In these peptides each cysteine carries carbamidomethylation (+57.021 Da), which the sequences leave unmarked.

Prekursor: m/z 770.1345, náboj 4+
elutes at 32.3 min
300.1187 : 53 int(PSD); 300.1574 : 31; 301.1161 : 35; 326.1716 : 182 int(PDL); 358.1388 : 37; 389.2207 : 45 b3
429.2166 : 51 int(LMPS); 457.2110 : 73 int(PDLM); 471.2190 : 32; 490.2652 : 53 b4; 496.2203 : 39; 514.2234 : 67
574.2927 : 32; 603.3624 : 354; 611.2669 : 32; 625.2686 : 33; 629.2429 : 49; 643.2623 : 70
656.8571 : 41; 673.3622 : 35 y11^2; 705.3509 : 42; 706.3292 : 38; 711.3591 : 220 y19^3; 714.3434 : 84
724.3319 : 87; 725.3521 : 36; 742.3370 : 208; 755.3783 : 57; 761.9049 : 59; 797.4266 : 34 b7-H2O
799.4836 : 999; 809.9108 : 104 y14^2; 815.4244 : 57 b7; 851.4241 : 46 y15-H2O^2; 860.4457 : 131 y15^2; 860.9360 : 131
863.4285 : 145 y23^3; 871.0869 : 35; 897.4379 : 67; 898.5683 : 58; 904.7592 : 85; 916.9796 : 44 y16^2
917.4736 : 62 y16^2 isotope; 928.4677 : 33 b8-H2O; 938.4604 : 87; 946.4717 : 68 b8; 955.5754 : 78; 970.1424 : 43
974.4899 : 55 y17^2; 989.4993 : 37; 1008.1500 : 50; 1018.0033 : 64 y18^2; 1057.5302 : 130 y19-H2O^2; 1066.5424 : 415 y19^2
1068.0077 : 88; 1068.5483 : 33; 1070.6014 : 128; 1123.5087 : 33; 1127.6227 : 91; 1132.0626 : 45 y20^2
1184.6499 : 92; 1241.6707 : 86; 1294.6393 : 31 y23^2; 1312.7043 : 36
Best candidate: IQFTPDLMPSDITGTDILEEDRTTGRR, probability 90%
Chemical formula: C130H213N37O47S | Theoretical neutral mass: 3076.5135 Da | Precursor error: -1.5 ppm | Taxon: Myxococcus xanthus | Measured neutral mass: 3076.509 Da | Order not shown by the fragments: I1-F3, P5-L7, G14-D16, I17-R27

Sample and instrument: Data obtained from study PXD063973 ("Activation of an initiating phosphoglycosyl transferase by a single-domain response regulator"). Organism of origin: Myxococcus xanthus DK 1622. The sample: strain: DK1622 background; material: cells. Cleaved with trypsin. Acquired on Orbitrap Exploris 480 with HCD.